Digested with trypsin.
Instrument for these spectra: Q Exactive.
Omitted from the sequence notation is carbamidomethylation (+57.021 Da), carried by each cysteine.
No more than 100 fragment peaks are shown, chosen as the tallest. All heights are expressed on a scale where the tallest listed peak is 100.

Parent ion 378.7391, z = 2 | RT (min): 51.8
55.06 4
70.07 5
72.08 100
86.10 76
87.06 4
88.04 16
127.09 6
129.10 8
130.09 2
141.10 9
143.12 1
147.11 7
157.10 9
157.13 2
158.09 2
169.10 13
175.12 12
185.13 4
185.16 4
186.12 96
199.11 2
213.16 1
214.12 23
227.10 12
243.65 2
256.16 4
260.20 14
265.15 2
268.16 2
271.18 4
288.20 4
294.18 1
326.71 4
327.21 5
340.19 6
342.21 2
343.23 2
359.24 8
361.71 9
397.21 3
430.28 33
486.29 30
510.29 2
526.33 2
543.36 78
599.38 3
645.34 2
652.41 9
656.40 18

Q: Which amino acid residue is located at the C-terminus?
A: Arginine, R.

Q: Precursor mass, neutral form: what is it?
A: In daltons, 755.464, from (m/z − 1.00728) × 2.

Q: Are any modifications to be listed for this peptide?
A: No, none to report.

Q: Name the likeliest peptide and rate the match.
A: {"NVLAALR": "probable"}

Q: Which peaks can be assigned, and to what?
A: 72.08 [imm V] | 86.10 [imm L/I] | 87.06 [a1] | 157.13 [internal LA-CO] | 158.09 [y1-NH3] | 175.12 [y1] | 185.13 [internal LA] | 185.16 [internal VL-CO] | 186.12 [a2] | 213.16 [internal VL] | 214.12 [b2] | 256.16 [internal LAA] | 271.18 [y2-NH3] | 288.20 [y2] | 327.21 [b3] | 342.21 [y3-NH3] | 359.24 [y3] | 430.28 [y4] | 526.33 [y5-NH3] | 543.36 [y5]

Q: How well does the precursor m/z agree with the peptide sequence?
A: The mass error is -2.3 ppm, as the calculated m/z is 378.7400.

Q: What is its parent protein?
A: Arsenate reductase (arsC, A0ABX6EM48, Methylocystis rosea), residues 16 to 22.

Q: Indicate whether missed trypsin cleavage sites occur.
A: Zero missed sites.